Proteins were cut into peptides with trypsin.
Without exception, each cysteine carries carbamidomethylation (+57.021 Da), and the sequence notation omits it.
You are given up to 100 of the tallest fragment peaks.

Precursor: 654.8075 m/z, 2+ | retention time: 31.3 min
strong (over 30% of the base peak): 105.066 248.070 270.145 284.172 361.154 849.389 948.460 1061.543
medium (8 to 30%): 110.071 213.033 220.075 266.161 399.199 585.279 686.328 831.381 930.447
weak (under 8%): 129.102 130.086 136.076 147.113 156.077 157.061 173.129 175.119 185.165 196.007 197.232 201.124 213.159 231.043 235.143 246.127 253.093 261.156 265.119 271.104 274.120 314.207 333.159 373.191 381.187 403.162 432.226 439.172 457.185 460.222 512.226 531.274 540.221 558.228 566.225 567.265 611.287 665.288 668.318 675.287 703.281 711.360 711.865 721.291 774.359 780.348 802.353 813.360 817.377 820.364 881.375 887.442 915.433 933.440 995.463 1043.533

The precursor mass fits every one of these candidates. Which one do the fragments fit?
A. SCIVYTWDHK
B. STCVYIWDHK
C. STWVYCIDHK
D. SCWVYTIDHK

A
How many b and y ions match? 13 for A, 5 for B, 4 for C and 7 for D.

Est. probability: 99%
Identified fragments: 248.070: b(2), 849.389: y(6), 948.460: y(7), 361.154: b(3), 284.172: y(2), 1061.543: y(8), 686.328: y(5), 266.161: y(2)-H2O, 220.075: a(2), 585.279: y(4), 930.447: y(7)-H2O, 831.381: y(6)-H2O, 399.199: y(3), 110.071: immonium H, 246.127: CI-CO internal, 1043.533: y(8)-H2O, 460.222: b(4), 185.165: IV-CO internal, 668.318: y(5)-H2O, 253.093: DH internal, 147.113: y(1), 129.102: y(1)-H2O, 432.226: a(4), 213.159: IV internal, 381.187: y(3)-H2O, 274.120: CI internal, 373.191: CIV internal, 567.265: y(4)-H2O, 566.225: YTWD internal, 540.221: TWDH internal, 403.162: TWD internal, 611.287: y(9)^2, 136.076: immonium Y, 333.159: a(3), 439.172: WDH internal, 265.119: YT internal, 531.274: y(8)^2, 130.086: y(1)-NH3